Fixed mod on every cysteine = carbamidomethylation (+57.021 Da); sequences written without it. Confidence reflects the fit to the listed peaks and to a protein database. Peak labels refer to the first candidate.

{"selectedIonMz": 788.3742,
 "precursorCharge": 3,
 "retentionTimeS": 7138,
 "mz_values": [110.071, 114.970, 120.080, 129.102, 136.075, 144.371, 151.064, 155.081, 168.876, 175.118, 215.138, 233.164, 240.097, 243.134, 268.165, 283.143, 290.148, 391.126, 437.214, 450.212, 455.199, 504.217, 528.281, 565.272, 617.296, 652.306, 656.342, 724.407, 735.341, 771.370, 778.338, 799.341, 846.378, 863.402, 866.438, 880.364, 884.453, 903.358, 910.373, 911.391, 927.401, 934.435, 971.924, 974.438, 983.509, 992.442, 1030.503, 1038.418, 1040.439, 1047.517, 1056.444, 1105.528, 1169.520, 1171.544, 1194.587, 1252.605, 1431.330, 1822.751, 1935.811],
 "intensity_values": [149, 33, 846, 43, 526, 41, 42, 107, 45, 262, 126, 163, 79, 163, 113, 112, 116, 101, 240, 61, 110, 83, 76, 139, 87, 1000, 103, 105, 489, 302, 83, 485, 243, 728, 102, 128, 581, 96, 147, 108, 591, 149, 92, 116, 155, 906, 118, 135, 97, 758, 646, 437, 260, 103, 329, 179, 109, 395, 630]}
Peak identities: 652.31 y5 | 992.44 y8-CH4SO | 120.08 imm F | 1047.52 b9 | 863.40 y7-CH4SO | 1056.44 y8 | 927.40 y7 | 884.45 b8 | 136.08 imm Y | 735.34 y6-CH4SO | 799.34 y6 | 1105.53 y9-CH4SO | 1194.59 b10 | 771.37 b7 | 175.12 y1 | 1169.52 y9 | 437.21 y3 | 243.13 int(LE) | 910.37 y7-NH3 | 565.27 y4 | 215.14 int(LE-CO) | 290.15 y2 | 268.17 b3 | 283.14 y4 2+ | 455.20 y7-H2O 2+ | 155.08 b2 | 656.34 b6 | 866.44 b8-H2O | 391.13 int(M[Oxidation]QD) | 528.28 b5
Best match: GPLLM[Oxidation]QDIYFLEQM[Oxidation]SQFDR - 99%
Modified residues: oxidation on M5 and oxidation on M14; Chemical formula: C105H159N25O33S2; Matched intensity: 74%; Bonds covered: 16 of 18; Measured neutral mass: 2362.101 Da; Order not shown by the fragments: G1-P2, L4-M5

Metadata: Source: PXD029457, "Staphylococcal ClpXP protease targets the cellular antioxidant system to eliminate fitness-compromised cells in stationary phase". Sample origin: Staphylococcus aureus. Peptides were generated by digestion with trypsin. Acquired on Orbitrap Fusion Lumos.